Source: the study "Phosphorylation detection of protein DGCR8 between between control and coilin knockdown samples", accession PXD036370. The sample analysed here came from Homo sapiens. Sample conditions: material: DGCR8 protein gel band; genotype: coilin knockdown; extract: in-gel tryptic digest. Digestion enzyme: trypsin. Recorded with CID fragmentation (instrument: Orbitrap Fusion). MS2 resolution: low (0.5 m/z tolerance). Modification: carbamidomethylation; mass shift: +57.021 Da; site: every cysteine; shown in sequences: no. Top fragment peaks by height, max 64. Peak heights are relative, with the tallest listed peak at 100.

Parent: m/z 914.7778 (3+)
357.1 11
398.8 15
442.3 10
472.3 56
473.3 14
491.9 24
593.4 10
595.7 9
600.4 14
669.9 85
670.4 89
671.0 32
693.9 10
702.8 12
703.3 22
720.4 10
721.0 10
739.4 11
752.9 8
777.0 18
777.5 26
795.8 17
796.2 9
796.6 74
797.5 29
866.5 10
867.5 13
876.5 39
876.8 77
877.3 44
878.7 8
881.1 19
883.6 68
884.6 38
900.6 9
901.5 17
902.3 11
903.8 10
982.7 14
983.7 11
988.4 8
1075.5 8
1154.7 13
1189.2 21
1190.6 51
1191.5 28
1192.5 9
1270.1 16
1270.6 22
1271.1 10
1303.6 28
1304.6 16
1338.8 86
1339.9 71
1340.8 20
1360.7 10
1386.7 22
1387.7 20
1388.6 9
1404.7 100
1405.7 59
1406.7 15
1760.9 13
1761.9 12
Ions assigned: 472.3 [y4] | 600.4 [y5] | 796.6 [y7] | 398.8 [y7^2] | 883.6 [y8] | 982.7 [y9] | 491.9 [y9^2] | 1154.7 [y11] | 1338.8 [y13] | 669.9 [y13^2] | 720.4 [y14^2] | 777.0 [y15^2] | 795.8 [y22^3] | 876.8 [y24^3] | 901.5 [b7] | 988.4 [b8] | 1075.5 [b9] | 1190.6 [b10] | 595.7 [b10^2] | 1303.6 [b11] | 1404.7 [b12] | 703.3 [b12^2] | 1760.9 [b16] | 881.1 [b16^2] | 1386.7 [b12-18] | 693.9 [b12-18^2] | 442.3 [y8^2 or b7-18^2] | 473.3 [y4+i] | 797.5 [y7+i] | 884.6 [y8+i] | 902.3 [b7+i] | 983.7 [y9+i] | 1191.5 [b10+i] | 1304.6 [b11+i] | 1339.9 [y13+i] | 1387.7 [b12-18+i] | 1405.7 [b12+i] | 1761.9 [b16+i]
Suggested sequence: DNEEREQSSDLTPSGDVSPVKPLSR
Est. probability: 99%
Other possibilities: n/a
Formula: C112H184N34O46 | Theoretical neutral mass: 2741.3104 Da | Precursor error: +0.4 ppm | Bonds covered: 14 of 24 | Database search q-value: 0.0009 | Protein: Microprocessor complex subunit DGCR8 (DGCR8, Q8WYQ5) | Location: 360-384 | Organism: Homo sapiens | Observed mass: 2741.312 Da | Stretches of unproven order: N2-E3, E4-Q7, P13-S14, G15-D16, P19-V20, P22-R25